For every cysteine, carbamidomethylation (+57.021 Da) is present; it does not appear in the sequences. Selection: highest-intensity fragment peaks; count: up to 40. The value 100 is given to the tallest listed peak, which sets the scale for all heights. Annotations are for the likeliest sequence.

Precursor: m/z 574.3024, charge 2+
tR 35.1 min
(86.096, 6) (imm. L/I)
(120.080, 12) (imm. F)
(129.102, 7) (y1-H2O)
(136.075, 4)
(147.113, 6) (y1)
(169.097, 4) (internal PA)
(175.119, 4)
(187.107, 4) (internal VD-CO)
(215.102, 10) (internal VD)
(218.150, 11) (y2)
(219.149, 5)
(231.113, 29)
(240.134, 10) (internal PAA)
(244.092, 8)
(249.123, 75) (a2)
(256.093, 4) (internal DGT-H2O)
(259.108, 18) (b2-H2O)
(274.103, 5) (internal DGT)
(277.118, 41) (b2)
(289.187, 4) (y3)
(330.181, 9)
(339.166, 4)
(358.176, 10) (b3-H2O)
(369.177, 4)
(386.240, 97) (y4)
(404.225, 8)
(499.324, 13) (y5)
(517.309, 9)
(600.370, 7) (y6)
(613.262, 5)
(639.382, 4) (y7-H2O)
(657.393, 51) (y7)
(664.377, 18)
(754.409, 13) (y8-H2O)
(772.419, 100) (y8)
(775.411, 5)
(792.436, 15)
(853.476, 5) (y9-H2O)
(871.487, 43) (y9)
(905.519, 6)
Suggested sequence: EFVDGTLPAAK, 0.99
PTMs: none; Formula: C52H82N12O17; Monoisotopic mass: 1146.5921 Da; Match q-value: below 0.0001
Probable co-eluting peptide: ENIQFITQR, charge 2, m/z 574.81; its peaks: y1 175.119, b2 244.092, y3 404.225, y4 517.309, y5 664.377, y6 792.436, y7 905.519

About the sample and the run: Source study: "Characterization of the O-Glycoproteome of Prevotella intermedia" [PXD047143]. In terms of species, the sample is from Prevotella intermedia ATCC 25611 = DSM 20706. The sample: strain: ATCC 25611. Proteins were subjected to digestion with trypsin. The instrument used was Orbitrap Fusion Lumos.